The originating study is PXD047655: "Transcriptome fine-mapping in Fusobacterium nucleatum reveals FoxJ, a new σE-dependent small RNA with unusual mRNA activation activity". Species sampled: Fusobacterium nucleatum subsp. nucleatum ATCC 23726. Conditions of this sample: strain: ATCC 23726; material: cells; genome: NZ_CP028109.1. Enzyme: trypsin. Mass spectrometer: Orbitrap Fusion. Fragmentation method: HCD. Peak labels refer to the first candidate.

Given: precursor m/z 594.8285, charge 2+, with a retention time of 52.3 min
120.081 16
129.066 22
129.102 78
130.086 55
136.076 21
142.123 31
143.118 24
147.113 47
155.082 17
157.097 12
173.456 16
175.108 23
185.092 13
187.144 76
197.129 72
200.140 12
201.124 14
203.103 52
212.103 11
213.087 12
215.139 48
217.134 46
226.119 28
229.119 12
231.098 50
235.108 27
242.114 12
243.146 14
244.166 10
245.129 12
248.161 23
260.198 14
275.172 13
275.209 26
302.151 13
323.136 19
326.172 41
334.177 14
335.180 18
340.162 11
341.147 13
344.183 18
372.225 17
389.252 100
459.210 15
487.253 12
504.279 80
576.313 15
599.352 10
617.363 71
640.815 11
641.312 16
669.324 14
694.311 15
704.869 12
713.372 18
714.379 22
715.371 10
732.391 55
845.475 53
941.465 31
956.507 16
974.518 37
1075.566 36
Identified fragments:
y1	147.113
y2	275.209
y4	504.279
y5	617.363
y6	732.391
y7	845.475
y8	974.518
y9	1075.566
b2	215.139
b3	344.183
y1-18	129.102
y1-17	130.086
y3-18	372.225
y4-17	487.253
y5-18	599.352
y6-18	714.379
y8-18	956.507
b2-18	197.129
b3-18	326.172
a2	187.144
int. LD-28	201.124
int. TE-28	203.103
int. TE-18	213.087
int. LD	229.119
int. TE	231.098
int. TELD	459.210
Sequence: ITELDLNDKK 95%
Mods: none | Mass error: +2.3 ppm | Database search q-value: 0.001 | Observed mass: 1187.642 Da | Residues whose order the peaks leave open: N7-D8